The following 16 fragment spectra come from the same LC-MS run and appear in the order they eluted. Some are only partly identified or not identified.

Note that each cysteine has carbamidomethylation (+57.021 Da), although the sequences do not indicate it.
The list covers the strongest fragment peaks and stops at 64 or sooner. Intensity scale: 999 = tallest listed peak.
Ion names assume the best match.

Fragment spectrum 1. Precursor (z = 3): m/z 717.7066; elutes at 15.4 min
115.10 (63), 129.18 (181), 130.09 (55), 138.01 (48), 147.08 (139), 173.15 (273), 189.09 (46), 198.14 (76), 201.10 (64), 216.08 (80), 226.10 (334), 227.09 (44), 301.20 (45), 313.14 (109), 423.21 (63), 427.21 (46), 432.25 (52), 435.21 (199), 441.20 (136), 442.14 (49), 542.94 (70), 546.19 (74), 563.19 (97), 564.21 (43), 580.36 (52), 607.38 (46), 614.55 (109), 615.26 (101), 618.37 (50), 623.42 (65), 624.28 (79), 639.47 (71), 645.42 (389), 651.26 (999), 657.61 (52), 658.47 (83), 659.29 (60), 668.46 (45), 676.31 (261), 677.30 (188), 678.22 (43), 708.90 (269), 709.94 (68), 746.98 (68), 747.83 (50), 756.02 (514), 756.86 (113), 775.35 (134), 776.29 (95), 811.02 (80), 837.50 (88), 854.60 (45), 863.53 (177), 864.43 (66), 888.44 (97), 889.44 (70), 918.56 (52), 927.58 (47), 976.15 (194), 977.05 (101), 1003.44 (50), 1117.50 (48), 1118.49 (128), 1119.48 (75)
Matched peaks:
129.18,y(1)-H2O
147.08,y(1)
173.15,a(2)
201.10,b(2)
432.25,y(4)
435.21,y(8)²⁺
542.94,y(10)²⁺
607.38,y(11)²⁺
618.37,y(6)
624.28,b(6)-NH3
651.26,y(18)³⁺
756.02,y(14)²⁺
837.50,b(8)
863.53,y(16)²⁺
927.58,y(17)²⁺
976.15,y(18)²⁺
Possible sequences: {"SIPQSQPVTETNNHSVATIK": 0.99}

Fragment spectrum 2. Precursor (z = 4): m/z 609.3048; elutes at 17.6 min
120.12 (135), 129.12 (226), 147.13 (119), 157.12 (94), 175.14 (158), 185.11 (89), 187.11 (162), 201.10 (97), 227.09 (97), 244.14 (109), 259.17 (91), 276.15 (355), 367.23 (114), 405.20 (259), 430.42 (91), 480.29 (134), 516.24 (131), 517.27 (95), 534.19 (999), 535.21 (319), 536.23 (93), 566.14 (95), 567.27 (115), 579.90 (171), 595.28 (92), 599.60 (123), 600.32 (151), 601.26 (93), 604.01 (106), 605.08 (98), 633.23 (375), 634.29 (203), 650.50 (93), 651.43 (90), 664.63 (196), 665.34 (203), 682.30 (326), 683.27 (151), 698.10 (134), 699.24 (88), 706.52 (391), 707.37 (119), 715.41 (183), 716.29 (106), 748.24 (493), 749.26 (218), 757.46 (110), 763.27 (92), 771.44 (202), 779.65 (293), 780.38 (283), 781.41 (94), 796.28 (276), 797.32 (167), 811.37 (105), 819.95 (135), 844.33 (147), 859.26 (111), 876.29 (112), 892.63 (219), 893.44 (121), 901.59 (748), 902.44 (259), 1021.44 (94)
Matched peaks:
129.12,a(1)
175.14,y(1)
276.15,y(2)
367.23,b(3)
405.20,y(3)
480.29,b(4)
534.19,y(4)
535.21,y(4) isotope
567.27,b(5)
579.90,b(11)²⁺
633.23,y(5)
634.29,y(5) isotope
665.34,b(6)-NH3 or b(13)²⁺
682.30,b(6)
683.27,b(6) isotope
715.41,b(14)²⁺
748.24,y(6)
749.26,y(6) isotope
780.38,b(15)²⁺
796.28,b(7)
797.32,b(7) isotope
819.95,y(15)²⁺
844.33,b(16)²⁺
876.29,y(7)
901.59,b(17)²⁺
1021.44,b(10)
Possible sequences: {"RPILSDNPAGHGLTEQDVEETR": 0.99}

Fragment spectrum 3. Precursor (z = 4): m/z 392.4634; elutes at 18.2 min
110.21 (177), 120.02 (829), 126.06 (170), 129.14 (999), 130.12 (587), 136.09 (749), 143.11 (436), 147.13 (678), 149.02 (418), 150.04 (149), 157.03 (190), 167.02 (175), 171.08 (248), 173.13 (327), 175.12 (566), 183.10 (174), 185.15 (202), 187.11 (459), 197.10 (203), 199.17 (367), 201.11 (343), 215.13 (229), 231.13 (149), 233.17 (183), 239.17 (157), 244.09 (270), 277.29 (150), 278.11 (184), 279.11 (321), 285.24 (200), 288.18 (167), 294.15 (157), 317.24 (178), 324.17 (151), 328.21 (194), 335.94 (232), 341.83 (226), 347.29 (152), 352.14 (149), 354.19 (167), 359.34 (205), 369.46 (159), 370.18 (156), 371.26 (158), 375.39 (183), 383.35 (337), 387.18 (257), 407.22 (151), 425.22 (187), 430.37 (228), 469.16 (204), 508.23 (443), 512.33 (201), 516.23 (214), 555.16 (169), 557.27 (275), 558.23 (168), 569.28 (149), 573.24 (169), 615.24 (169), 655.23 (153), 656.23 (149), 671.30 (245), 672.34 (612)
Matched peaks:
110.21,immonium H
129.14,y(1)-H2O
147.13,y(1)
317.24,y(3)
425.22,b(4)-H2O
512.33,y(9)²⁺
555.16,y(5)
Possible sequences: {"ESLLTHMTVHTGIK": 0.90}

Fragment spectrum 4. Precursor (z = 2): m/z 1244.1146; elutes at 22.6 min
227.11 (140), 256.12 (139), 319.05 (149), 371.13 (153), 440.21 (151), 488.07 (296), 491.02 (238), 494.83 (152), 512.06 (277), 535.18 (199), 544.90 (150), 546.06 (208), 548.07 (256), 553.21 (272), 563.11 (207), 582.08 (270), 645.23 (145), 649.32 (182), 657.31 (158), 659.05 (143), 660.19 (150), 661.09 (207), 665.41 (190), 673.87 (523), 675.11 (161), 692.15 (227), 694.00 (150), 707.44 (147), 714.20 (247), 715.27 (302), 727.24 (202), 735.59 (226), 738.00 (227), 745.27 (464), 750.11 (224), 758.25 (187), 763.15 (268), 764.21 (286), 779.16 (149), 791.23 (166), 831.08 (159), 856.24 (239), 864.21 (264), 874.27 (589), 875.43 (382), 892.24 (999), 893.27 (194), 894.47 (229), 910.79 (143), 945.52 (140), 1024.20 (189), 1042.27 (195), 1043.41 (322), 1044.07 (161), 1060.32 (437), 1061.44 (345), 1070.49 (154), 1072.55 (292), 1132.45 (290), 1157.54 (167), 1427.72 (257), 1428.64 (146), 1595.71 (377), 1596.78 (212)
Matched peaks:
319.05,y(3)
548.07,y(6)
582.08,b(7)-H2O
649.32,y(7)
714.20,y(15)²⁺
745.27,b(8)-H2O
763.15,b(8)
864.21,a(9)
874.27,b(9)-H2O
875.43,b(9)-H2O isotope
892.24,b(9)
893.27,b(9) isotope
1042.27,b(11)-H2O
1043.41,y(21)²⁺
1060.32,b(11)
1061.44,b(11) isotope
1132.45,y(12)
1427.72,y(15)
1428.64,y(15) isotope
1595.71,y(17)
1596.78,y(17) isotope
Possible sequences: {"AEGSGPTYEPAPPTPTLATTASATAK": 0.90}

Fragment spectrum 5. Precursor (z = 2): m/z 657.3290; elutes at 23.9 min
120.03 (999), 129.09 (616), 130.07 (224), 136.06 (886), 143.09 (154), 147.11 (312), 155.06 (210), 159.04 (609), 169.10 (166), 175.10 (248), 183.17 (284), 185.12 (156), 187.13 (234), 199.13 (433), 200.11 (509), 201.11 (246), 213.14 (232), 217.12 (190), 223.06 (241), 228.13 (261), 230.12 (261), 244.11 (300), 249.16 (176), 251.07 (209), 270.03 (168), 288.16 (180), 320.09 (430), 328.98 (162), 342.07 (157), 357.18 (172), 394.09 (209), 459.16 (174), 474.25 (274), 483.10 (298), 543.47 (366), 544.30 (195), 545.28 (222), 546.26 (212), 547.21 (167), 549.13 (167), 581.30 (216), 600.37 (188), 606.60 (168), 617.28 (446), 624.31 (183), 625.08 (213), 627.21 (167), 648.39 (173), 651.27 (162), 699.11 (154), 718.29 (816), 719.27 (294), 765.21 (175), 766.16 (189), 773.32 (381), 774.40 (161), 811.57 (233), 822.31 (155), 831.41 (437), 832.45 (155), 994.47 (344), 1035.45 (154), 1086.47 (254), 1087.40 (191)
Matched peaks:
120.03,immonium F
136.06,immonium Y
155.06,b(2)-H2O
175.10,y(1)
288.16,y(2)
320.09,b(3)
459.16,y(4)
483.10,b(4)
546.26,y(5)
617.28,y(6)
648.39,parent-H2O²⁺
718.29,y(7)
719.27,y(7) isotope
831.41,y(8)
832.45,y(8) isotope
994.47,y(9)
Possible sequences: {"DGFYITASGNIR": 0.99}

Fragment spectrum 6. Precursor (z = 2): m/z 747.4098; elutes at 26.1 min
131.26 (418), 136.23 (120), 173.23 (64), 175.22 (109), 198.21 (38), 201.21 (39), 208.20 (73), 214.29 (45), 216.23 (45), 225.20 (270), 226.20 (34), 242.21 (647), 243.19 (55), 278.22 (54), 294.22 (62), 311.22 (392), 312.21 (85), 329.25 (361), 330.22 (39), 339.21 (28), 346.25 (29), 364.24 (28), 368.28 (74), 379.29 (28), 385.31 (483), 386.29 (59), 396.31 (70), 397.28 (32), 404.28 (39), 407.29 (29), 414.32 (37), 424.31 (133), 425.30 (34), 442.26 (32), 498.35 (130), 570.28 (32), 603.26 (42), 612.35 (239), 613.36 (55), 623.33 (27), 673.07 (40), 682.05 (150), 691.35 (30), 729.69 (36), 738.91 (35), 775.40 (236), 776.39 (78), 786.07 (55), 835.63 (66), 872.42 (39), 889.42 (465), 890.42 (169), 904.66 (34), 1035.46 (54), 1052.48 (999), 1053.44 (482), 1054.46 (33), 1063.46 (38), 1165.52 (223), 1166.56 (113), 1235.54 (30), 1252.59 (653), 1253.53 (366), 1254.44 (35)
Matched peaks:
136.23,immonium Y
175.22,y(1)
214.29,a(2)
225.20,b(2)-NH3
242.21,b(2)
311.22,b(3)-H2O
329.25,b(3)
368.28,y(3)-NH3
385.31,y(3)
386.29,y(3) isotope
414.32,a(4)
424.31,b(4)-H2O
442.26,b(4)
498.35,y(4)
612.35,y(5)
613.36,y(5) isotope
682.05,y(11)-H2O²⁺
775.40,y(6)
776.39,y(6) isotope
872.42,y(7)-NH3
889.42,y(7)
890.42,y(7) isotope
1035.46,y(8)-NH3
1052.48,y(8)
1053.44,y(8) isotope
1165.52,y(9)
1166.56,y(9) isotope
1235.54,y(10)-NH3
1252.59,y(10)
1253.53,y(10) isotope
Possible sequences: {"LQSIYNYNLPLR": 0.99}

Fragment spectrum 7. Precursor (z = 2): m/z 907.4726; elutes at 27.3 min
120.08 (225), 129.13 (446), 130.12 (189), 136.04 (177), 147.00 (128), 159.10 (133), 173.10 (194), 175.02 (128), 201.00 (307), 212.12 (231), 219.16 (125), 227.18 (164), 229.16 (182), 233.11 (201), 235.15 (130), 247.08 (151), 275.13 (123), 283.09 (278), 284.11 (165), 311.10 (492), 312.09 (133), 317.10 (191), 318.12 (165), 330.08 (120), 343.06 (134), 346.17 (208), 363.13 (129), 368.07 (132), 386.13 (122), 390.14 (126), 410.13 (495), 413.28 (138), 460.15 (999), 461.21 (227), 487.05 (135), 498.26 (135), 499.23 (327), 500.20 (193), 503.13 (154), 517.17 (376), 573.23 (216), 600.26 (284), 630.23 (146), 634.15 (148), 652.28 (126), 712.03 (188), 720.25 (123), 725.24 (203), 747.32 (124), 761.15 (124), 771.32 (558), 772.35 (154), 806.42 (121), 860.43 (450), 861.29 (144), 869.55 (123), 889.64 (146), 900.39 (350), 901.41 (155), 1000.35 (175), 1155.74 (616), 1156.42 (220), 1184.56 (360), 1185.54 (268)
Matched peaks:
147.00,y(1)
173.10,a(2)
201.00,b(2)
363.13,y(3)
460.15,y(4)
461.21,y(4) isotope
499.23,b(5)-H2O
517.17,b(5)
573.23,y(5)
630.23,b(6)
771.32,y(7)
772.35,y(7) isotope
900.39,y(8)
901.41,y(8) isotope
1184.56,y(11)
1185.54,y(11) isotope
Possible sequences: {"SLMNAIGQVEPTLPSEK": 0.99}

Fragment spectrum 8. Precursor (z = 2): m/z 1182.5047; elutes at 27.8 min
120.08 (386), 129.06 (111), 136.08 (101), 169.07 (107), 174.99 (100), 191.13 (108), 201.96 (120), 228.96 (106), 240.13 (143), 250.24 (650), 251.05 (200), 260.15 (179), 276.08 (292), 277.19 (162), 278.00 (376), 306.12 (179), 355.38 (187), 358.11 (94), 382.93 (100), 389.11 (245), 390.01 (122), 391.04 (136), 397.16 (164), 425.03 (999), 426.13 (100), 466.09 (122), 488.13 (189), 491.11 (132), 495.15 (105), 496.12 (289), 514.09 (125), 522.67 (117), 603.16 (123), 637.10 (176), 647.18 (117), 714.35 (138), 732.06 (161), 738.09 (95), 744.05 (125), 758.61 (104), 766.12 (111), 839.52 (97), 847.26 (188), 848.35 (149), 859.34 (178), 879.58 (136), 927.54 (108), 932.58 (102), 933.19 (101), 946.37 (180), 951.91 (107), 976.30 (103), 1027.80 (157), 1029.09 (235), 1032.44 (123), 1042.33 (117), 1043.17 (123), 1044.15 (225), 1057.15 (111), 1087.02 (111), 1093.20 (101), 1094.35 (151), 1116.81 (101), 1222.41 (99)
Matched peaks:
120.08,immonium F
129.06,y(1)-H2O
136.08,immonium Y
276.08,y(2)
278.00,b(2)
389.11,y(3)
397.16,a(3)
425.03,b(3)
426.13,b(3) isotope
488.13,y(4)
496.12,b(4)
637.10,b(6)-NH3
766.12,b(7)-NH3
847.26,y(7)
946.37,y(8)
1222.41,y(10)
Possible sequences: {"NYFAGTEDEDEFVDDEVIEK": 0.99}

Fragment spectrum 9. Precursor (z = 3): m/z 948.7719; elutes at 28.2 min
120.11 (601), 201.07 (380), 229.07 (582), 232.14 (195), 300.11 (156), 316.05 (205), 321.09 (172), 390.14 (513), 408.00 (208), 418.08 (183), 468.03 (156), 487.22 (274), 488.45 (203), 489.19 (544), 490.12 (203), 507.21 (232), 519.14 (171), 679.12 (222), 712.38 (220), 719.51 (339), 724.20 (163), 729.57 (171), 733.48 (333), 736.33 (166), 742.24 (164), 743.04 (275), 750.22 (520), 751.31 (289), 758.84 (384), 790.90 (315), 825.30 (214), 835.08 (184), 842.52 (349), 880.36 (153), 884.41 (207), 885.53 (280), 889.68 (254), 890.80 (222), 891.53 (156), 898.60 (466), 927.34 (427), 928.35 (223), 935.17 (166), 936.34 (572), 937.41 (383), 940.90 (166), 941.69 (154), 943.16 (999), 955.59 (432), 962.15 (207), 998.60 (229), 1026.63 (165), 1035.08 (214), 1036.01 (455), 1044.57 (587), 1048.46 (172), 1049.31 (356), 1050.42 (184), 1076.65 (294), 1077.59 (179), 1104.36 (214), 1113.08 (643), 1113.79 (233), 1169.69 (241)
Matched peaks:
120.11,immonium F
232.14,y(2)
321.09,b(2)
390.14,b(3)-H2O
408.00,b(3)
418.08,y(3)
489.19,b(4)-H2O or b(12)³⁺
507.21,b(4)
519.14,y(4)
679.12,y(5)
733.48,b(12)²⁺
750.22,y(6)
751.31,y(6) isotope
758.84,y(12)²⁺
790.90,b(13)²⁺
825.30,b(14)-H2O²⁺
885.53,b(7)
898.60,b(15)²⁺
936.34,y(7)
937.41,y(7) isotope
1044.57,y(17)²⁺
1048.46,b(17)²⁺
1049.31,y(8)
1050.42,y(8) isotope
1113.08,y(18)²⁺
1169.69,y(19)²⁺
Possible sequences: {"[+42.0106]-MFSVLHKEENAHDSQLWACTWGR": 0.99}

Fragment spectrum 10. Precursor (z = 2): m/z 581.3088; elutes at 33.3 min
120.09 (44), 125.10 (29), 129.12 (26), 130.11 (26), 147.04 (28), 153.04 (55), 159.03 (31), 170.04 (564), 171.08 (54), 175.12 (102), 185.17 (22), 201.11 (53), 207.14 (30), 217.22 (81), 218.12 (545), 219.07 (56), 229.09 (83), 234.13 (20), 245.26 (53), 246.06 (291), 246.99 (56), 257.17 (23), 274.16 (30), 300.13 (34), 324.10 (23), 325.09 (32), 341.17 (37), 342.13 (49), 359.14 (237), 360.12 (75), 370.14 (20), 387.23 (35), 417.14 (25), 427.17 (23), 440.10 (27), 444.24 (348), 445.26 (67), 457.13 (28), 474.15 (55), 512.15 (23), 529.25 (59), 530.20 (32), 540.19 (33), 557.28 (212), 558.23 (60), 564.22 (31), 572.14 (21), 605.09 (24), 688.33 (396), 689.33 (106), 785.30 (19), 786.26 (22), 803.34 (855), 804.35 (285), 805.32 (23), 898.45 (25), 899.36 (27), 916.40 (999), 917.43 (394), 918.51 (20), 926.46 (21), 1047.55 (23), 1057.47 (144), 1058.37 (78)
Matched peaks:
175.12,y(1)
218.12,a(2)
229.09,b(2)-NH3
246.06,b(2)
257.17,y(2)-NH3
274.16,y(2)
341.17,b(3)-H2O
342.13,b(3)-NH3
359.14,b(3)
360.12,b(3) isotope
370.14,y(3)-NH3
387.23,y(3)
427.17,y(4)-NH3
444.24,y(4)
445.26,y(4) isotope
457.13,b(4)-NH3
474.15,b(4)
557.28,y(5)
558.23,y(5) isotope
605.09,b(5)
688.33,y(6)
689.33,y(6) isotope
785.30,y(7)-H2O
803.34,y(7)
804.35,y(7) isotope
898.45,y(8)-H2O
899.36,y(8)-NH3
916.40,y(8)
917.43,y(8) isotope
1047.55,y(9)
Possible sequences: {"NMLDMLGLVR": 0.99}

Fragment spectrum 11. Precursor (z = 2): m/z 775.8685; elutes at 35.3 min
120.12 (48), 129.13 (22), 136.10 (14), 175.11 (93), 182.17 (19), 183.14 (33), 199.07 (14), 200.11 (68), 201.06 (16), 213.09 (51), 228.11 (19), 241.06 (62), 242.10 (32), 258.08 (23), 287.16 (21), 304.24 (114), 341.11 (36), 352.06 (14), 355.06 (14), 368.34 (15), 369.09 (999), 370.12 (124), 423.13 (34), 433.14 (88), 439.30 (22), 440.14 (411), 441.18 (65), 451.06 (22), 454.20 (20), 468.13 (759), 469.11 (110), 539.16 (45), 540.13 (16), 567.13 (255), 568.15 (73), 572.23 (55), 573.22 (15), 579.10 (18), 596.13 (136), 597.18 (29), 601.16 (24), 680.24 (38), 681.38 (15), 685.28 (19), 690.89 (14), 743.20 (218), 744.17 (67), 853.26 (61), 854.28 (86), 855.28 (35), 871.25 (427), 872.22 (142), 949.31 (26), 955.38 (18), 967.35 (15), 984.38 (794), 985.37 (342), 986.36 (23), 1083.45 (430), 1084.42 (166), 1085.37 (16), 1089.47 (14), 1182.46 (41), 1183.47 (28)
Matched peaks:
120.12,immonium F
136.10,immonium Y
175.11,y(1)
213.09,b(2)-NH3
341.11,b(4)-NH3
468.13,y(3)
469.11,y(3) isotope
967.35,b(10)-NH3
984.38,b(10)
985.37,b(10) isotope
1083.45,b(11)
1084.42,b(11) isotope
Possible sequences: {"NDAGAFMGGYVRHR": 0.70, "something else": 0.30}

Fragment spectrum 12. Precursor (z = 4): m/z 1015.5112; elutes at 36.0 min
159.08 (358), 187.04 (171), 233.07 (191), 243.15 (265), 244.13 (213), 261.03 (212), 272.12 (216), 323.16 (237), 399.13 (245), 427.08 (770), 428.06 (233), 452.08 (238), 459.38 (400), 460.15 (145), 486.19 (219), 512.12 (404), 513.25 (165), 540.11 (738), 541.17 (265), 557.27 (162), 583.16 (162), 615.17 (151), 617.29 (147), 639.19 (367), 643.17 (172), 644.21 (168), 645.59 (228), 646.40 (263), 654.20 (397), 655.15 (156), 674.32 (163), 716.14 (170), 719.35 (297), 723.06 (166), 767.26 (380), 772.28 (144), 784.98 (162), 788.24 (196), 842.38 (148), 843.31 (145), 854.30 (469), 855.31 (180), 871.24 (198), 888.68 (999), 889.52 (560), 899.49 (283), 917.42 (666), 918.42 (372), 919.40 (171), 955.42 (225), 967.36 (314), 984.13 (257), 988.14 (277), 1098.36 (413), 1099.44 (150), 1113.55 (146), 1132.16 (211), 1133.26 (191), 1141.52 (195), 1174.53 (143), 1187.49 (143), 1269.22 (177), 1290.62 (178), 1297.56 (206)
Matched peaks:
159.08,immonium W
399.13,a(3)
427.08,b(3)
428.06,b(3) isotope
459.38,y(8)²⁺
512.12,a(4)
540.11,b(4)
541.17,b(4) isotope
639.19,b(5)
888.68,y(15)²⁺
917.42,y(8)
918.42,y(8) isotope
988.14,y(24)³⁺
1132.16,y(19)²⁺
1290.62,y(11)
Possible sequences: {"[-17.0265]-QEWIVEDTIGNWWRPNFEPPQYPYIPPHITKPK": 0.90}

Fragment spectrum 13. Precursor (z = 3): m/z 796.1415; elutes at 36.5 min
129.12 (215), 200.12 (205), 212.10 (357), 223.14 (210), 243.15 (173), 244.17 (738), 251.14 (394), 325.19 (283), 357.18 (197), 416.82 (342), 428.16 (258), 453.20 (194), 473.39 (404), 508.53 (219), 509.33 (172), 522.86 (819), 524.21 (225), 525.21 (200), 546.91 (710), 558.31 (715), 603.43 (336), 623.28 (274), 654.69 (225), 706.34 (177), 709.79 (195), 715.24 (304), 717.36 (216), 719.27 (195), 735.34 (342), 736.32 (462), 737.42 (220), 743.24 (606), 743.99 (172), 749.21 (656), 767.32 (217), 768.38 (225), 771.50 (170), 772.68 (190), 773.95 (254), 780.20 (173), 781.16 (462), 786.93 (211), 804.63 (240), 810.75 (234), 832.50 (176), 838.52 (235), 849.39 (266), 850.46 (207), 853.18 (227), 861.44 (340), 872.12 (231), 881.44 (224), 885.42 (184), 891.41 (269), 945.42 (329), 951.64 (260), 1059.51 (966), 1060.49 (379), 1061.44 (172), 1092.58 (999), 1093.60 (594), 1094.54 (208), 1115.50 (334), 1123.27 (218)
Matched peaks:
357.18,y(3)-H2O
416.82,b(8)²⁺
473.39,b(9)²⁺
522.86,b(10)²⁺
558.31,b(11)²⁺
717.36,b(7)-H2O
735.34,b(7)
832.50,b(8)
861.44,y(7)
945.42,b(9)
1059.51,y(9)
1060.49,y(9) isotope
1115.50,b(11)
Possible sequences: {"QLSHGLVPIVAVLPTPLYLDLK": 0.90}

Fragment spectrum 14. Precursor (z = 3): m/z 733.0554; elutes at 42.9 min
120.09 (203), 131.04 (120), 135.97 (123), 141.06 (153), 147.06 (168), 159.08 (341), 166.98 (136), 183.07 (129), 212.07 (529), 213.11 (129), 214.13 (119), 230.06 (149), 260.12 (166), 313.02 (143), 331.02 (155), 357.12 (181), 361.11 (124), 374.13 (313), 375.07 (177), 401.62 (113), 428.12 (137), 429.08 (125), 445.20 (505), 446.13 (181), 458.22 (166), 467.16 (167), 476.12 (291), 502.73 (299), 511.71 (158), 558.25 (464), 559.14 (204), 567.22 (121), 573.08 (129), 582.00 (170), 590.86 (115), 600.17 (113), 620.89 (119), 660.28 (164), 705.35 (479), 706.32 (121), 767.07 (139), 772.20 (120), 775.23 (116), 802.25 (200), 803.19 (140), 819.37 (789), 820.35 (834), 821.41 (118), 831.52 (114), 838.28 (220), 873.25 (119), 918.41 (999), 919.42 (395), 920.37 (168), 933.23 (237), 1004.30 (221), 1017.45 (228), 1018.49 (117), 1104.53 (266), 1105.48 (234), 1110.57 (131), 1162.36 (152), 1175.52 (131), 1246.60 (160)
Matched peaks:
120.09,immonium F
131.04,a(2) or y(2)²⁺
135.97,immonium Y
141.06,b(2)-H2O
147.06,y(1)
159.08,b(2)
212.07,b(3)-H2O
230.06,b(3)
260.12,y(2)
313.02,b(4)-H2O
331.02,b(4)
357.12,y(3)-NH3
374.13,y(3)
428.12,y(4)-NH3
445.20,y(4)
446.13,y(4) isotope
476.12,b(5)-H2O or b(10)²⁺
502.73,b(11)-H2O²⁺
511.71,b(11)²⁺
558.25,y(5)
559.14,y(5) isotope
590.86,b(13)²⁺
705.35,y(6)
706.32,y(6) isotope
819.37,y(7)
820.35,b(17)²⁺
838.28,b(9)
918.41,y(8)
919.42,y(8) isotope
1017.45,y(9)
1018.49,y(9) isotope
1104.53,y(10)
1105.48,y(10) isotope
1175.52,y(11)
1246.60,y(12)
Possible sequences: {"GTATYDGTAIAASVVNFLANLK": 0.99}

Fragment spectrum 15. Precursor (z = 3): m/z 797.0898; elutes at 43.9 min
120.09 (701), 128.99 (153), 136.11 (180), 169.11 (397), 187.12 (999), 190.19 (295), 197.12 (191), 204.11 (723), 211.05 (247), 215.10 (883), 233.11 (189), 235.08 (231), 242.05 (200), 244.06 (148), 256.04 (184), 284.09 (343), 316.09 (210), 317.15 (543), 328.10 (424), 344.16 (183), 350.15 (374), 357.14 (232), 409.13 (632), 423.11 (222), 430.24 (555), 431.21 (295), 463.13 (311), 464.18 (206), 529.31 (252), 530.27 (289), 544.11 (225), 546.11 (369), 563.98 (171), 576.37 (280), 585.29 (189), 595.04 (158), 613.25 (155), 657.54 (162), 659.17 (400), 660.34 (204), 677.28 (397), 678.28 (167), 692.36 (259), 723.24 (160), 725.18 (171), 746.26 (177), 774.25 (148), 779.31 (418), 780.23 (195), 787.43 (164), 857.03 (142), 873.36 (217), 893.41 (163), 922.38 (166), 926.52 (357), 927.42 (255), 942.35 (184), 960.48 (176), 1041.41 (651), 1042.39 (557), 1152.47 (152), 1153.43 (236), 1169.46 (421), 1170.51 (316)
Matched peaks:
120.09,immonium F
128.99,y(1)-H2O
136.11,immonium Y
187.12,a(2)
197.12,b(2)-H2O
204.11,y(2)
215.10,b(2)
317.15,y(3)
328.10,b(3)
430.24,y(4)
529.31,y(5)
530.27,b(5)
576.37,y(10)-H2O²⁺
585.29,y(10)²⁺
677.28,b(6)
678.28,b(6) isotope
692.36,y(6)
774.25,b(7)
779.31,y(7)
780.23,y(7) isotope
857.03,y(15)²⁺
873.36,b(8)
926.52,y(8)
927.42,y(8) isotope
942.35,b(9)-H2O
960.48,b(9)
1041.41,y(9)
1169.46,y(10)
1170.51,y(10) isotope
Possible sequences: {"TLIMAM[+15.9949]PVSFLQDFSYVLLGK": 0.55, "TLIM[+15.9949]AMPVSFLQDFSYVLLGK": 0.40}
The fragments leave the site open.

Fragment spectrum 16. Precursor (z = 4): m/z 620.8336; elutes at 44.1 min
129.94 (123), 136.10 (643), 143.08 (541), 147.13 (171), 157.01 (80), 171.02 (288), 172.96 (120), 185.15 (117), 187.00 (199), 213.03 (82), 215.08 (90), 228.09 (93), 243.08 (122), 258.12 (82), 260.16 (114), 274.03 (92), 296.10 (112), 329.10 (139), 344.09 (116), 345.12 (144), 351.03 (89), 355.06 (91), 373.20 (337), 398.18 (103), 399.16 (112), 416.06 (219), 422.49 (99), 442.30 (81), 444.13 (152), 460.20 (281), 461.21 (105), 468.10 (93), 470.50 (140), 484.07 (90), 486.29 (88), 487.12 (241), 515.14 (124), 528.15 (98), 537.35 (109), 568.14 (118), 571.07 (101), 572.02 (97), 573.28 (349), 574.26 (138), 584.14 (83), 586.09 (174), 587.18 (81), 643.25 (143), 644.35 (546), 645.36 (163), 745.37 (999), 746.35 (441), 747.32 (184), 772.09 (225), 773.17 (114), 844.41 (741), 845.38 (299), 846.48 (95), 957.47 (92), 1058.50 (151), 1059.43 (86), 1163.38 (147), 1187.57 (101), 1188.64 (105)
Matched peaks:
129.94,y(1)-NH3
136.10,immonium Y
143.08,a(2)
147.13,y(1)
171.02,b(2)
187.00,y(3)²⁺ or b(4)²⁺
243.08,y(2)-NH3
258.12,b(3)
260.16,y(2)
345.12,a(4)
355.06,b(4)-H2O
373.20,y(3)
444.13,b(5)
460.20,y(4)
461.21,y(4) isotope
487.12,a(6)
515.14,b(6)
568.14,b(7)-H2O
573.28,y(5)
574.26,y(5) isotope
586.09,b(7)
587.18,b(7) isotope
643.25,b(8)
644.35,y(6)
645.36,y(6) isotope
745.37,y(7)
746.35,y(7) isotope
844.41,y(8)
845.38,y(8) isotope
957.47,y(9)
1058.50,y(10)
1059.43,y(10) isotope
1187.57,y(11)
Possible sequences: {"AVSDAAAGEYSSAIETLVTAISLIK": 0.99}

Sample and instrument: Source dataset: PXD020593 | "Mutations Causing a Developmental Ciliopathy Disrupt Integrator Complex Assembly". Organisms in this study: Drosophila melanogaster and Homo sapiens. The sample: strain: S2. The digest was prepared with trypsin. The instrument was Orbitrap Fusion. Fragment tolerance: 0.5 m/z.